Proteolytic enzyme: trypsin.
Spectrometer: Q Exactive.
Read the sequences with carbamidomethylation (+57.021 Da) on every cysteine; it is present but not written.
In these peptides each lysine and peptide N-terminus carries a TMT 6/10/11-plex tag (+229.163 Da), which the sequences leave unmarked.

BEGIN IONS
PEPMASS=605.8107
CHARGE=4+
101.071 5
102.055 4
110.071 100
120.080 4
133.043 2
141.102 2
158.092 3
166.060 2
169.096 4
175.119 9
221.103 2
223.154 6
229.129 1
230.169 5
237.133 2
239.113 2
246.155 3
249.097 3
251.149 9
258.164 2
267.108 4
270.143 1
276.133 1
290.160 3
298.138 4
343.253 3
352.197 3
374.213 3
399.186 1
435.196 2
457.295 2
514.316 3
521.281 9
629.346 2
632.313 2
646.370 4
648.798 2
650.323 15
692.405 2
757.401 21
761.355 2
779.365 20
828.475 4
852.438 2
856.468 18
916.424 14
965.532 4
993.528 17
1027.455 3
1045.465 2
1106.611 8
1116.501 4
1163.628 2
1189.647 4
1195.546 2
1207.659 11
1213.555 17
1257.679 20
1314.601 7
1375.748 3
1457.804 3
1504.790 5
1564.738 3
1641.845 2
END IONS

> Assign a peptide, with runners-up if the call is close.
LNGDQVHLTPAEHEEFQAR
Probability correct: 99%

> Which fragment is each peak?
110.071 Imm-H, 757.401 b5, 779.365 y6, 856.468 b6, 993.528 b7, 1213.555 y10, 650.323 y5, 916.424 y7, 1207.659 b9, 521.281 y4, 175.119 y1, 251.149 HL internal, 1106.611 b8, 1314.601 y11, 223.154 HL-CO internal, 101.071 Imm-Q, 230.169 intact tag, 1504.790 b12, 298.138 PAE internal, 102.055 Imm-E, 965.532 a7, 1116.501 y9, 1189.647 b9-H2O, 828.475 a6, 120.080 Imm-F, 267.108 EH internal, 169.096 PA internal, 352.197 HLT internal, 514.316 b3, 1027.455 y8-H2O, 374.213 y3, 343.253 b1, 1564.738 y13, 1375.748 b11, 158.092 y1-NH3, 246.155 y2, 249.097 EH-H2O internal, 1045.465 y8, 761.355 y6-H2O, 457.295 b2, 1195.546 y10-H2O, 141.102 PA-CO internal, 237.133 VH internal, 632.313 y5-H2O, 1641.845 b13, 435.196 PAEH internal, 629.346 b4, 239.113 EH-CO internal, 648.798 y11-H2O++, 229.129 y2-NH3, 270.143 TPA internal, 276.133 FQ internal, 399.186 TPAE internal

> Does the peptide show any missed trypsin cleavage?
Zero.